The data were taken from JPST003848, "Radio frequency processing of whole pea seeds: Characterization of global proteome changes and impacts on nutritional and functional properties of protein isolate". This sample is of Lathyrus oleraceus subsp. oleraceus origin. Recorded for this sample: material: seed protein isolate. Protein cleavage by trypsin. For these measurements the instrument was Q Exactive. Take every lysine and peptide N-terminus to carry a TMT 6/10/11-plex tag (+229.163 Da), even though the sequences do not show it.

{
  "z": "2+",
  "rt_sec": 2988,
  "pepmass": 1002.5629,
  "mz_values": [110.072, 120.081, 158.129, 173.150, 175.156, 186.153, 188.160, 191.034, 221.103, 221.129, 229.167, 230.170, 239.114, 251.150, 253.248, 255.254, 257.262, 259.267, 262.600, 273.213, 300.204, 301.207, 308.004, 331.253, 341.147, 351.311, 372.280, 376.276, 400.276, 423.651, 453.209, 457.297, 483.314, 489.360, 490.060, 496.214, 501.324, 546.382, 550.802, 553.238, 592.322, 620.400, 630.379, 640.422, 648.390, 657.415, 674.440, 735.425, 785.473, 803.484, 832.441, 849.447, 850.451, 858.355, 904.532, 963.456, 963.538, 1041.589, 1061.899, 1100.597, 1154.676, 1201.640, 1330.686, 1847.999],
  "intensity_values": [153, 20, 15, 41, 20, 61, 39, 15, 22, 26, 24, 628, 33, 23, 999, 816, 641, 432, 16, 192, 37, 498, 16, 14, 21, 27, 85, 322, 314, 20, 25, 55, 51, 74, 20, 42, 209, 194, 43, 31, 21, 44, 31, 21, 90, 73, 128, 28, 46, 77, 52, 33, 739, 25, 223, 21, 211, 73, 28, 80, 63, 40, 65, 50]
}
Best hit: AVTFSDLHTEQGIK
Match confidence: 99%
PTMs: only the fixed ones; Chemical formula: C84[13C]8H148N20[15N]2O27; Mass error: +1.0 ppm; Backbone bonds with an ion: 13 of 13; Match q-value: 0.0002; Protein: Translation elongation factor EF1B beta/delta subunit guanine nucleotide exchange domain-containing protein (KIW84_020638, A0A9D4Y628); Measured neutral mass: 2003.111 Da; Order not fixed by the main ion series: none
Assigned peaks: b6 at 850.451; intact tag at 230.170; b1 at 301.207; y1 at 376.276; b2 at 400.276; y6 at 904.532; b7 at 963.538; b3 at 501.324; y3 at 546.382; a1 at 273.213; imm. H at 110.072; y4 at 674.440; b4 at 648.390; a2 at 372.280; b8 at 1100.597; y5 at 803.484; y2 at 489.360; y7 at 1041.589; y4-NH3 at 657.415; b10 at 1330.686; y8 at 1154.676; b6-H2O at 832.441; b3-H2O at 483.314; y5-H2O at 785.473; a4 at 620.400; b8++ at 550.802; int(HTEQ) at 496.214; b9 at 1201.640; int(HT) at 239.114; b4-H2O at 630.379; b5 at 735.425; int(SDLH) at 453.209; int(LH) at 251.150; int(HT-H2O) at 221.103; b9-H2O++ at 592.322; imm. F at 120.081